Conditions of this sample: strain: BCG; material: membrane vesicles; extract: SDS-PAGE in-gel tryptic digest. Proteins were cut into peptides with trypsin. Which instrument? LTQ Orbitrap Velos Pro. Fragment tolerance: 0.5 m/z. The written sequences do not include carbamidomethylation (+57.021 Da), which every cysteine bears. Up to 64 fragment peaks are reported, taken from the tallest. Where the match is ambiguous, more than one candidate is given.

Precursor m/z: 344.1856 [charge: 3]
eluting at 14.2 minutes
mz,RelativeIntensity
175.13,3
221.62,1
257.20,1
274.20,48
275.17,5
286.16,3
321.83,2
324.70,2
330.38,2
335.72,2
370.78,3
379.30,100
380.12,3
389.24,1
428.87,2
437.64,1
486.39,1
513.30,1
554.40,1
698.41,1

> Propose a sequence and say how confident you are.
  RREEADVR	high, 99%

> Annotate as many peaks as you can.
175.13: y1 | 274.20: y2 | 379.30: b6^2+

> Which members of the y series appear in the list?
y1 and y2.

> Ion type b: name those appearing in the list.
b6.

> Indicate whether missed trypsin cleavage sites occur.
2; cleavage was missed after R1 and R2.